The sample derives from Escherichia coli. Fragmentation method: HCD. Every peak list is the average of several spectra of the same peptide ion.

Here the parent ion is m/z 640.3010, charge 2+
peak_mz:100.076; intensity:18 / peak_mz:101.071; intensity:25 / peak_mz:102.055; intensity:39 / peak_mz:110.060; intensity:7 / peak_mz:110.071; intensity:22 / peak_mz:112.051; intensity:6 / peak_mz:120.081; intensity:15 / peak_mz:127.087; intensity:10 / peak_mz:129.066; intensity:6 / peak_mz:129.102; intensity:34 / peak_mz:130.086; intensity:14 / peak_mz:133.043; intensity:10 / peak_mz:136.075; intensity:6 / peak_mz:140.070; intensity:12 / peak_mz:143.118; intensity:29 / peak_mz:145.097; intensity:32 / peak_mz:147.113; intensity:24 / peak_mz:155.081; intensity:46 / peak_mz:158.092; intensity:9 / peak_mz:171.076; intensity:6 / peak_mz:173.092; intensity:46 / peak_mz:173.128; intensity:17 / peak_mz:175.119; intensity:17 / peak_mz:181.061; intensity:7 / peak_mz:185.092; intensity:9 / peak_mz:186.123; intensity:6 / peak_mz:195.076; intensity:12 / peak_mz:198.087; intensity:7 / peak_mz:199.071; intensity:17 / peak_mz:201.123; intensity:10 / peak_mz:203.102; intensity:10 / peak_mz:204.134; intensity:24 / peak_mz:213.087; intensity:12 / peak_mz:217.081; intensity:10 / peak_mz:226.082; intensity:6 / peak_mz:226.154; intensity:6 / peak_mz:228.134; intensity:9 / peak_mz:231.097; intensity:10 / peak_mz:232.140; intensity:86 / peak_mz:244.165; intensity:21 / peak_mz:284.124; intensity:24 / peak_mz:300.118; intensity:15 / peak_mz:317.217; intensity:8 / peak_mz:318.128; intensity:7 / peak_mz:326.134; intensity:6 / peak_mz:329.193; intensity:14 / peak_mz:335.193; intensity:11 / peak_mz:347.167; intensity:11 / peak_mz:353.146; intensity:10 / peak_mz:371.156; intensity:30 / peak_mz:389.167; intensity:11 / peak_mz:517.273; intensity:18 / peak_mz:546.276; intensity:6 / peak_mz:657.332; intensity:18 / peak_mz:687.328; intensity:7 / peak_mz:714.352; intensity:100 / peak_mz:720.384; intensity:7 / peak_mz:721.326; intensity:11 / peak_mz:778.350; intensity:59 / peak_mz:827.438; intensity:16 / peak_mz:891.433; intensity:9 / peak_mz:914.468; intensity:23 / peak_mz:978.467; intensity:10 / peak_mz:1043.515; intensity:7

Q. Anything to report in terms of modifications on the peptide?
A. Yes, the peptide bears oxidation on M8.

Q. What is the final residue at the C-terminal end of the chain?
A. Arginine, symbol R.

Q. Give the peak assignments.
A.
- y1, 175.119
- y2, 232.140
- y3, 347.167
- y5, 517.273
- y7, 721.326
- y8, 778.350
- y9, 891.433
- y10, 978.467
- b2, 173.092
- b4, 389.167
- y1-17, 158.092
- y7-64, 657.332
- y8-64, 714.352
- y9-64, 827.438
- y10-64, 914.468
- y11-64, 1043.515
- b2-18, 155.081
- b3-18, 284.124
- b4-18, 371.156
- a2, 145.097
- IGG internal, 228.134
- TES-18 internal, 300.118
- TES internal, 318.128
- immonium E, 102.055

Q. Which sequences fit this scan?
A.
1. ATESIGGM(+15.99)GLDGR, 99%

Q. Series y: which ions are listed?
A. y1, y2, y3, y5, y7, y8, y9 and y10.